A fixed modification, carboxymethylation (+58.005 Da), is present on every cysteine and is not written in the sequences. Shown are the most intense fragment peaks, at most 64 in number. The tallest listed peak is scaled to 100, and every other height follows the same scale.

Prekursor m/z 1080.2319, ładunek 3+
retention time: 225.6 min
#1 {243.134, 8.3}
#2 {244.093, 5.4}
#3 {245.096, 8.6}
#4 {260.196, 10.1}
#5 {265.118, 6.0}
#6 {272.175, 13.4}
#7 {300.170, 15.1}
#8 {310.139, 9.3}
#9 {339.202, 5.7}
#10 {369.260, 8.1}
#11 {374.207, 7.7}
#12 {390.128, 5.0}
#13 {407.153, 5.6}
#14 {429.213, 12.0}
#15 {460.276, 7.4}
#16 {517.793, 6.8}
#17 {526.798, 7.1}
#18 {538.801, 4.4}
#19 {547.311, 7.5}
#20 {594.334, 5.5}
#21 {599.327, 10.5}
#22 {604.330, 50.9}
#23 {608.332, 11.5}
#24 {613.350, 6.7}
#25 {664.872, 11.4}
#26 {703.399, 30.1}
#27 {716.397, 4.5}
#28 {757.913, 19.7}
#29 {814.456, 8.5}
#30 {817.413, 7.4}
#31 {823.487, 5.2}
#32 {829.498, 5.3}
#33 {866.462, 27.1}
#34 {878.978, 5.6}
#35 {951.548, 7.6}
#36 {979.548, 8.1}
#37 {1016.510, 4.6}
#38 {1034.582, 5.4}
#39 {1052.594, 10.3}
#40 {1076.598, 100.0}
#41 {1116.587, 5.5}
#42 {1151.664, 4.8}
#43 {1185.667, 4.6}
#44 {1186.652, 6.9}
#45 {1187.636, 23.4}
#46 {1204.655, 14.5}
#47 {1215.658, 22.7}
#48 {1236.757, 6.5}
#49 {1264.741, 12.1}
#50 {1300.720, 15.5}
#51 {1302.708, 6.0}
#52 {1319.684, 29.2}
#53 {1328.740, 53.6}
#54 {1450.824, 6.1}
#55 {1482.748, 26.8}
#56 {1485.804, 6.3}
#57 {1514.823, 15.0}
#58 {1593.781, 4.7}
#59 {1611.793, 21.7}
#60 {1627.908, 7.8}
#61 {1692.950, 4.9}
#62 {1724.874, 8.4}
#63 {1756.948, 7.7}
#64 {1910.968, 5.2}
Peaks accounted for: 1076.598 -> y10, 1328.740 -> b11, 604.330 -> y6, 703.399 -> y7, 1319.684 -> y12, 866.462 -> y8, 1482.748 -> y13, 1187.636 -> y11-NH3, 1215.658 -> b10, 1611.793 -> y14, 757.913 -> b12++, 300.170 -> int. IW, 1514.823 -> b12, 1204.655 -> y11, 272.175 -> int. IW-CO, 1264.741 -> b11-CH4SO, 429.213 -> int. WLE, 608.332 -> b10++, 664.872 -> b11++, 599.327 -> b10-H2O++, 1052.594 -> b9, 260.196 -> y2, 245.096 -> int. PM[Oxidation], 814.456 -> b13++, 1724.874 -> y15, 243.134 -> int. LE, 979.548 -> y9, 369.260 -> b3, 1627.908 -> b13, 374.207 -> int. PLY, 1756.948 -> b14, 951.548 -> b8, 547.311 -> y5, 460.276 -> y4, 526.798 -> b9++, 1186.652 -> y11-H2O, 517.793 -> b9-H2O++, 613.350 -> b5, 1450.824 -> b12-CH4SO, 265.118 -> int. TY, 339.202 -> int. PLQ, 407.153 -> int. YDQ, 878.978 -> b14++, 1034.582 -> b9-H2O, 244.093 -> int. DQ, 823.487 -> b7, 1910.968 -> y16, 1692.950 -> b14-CH4SO, 1151.664 -> b10-CH4SO, 1593.781 -> y14-H2O, 716.397 -> int. PLQTYI, 538.801 -> y10++
Possible peptides:
1. VLRPM[Oxidation]PLQTYIWLEYDQPLYVGSAELK (confidence 0.99)
Mass error: -1.4 ppm; Neutral mass: 3237.674 Da; Specificity: one end was not made by the enzyme; Residues the ladder does not order: V1-R3, P4-M5, P6-L7, A24-E25, L26-K27

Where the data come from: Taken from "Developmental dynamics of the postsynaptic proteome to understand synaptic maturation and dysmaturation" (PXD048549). The study's record names Callithrix jacchus and Mus musculus. Sample conditions: health: normal; time: adult; extract: postsynaptic density fraction. Digest: trypsin. Measured on Q Exactive HF-X (HCD).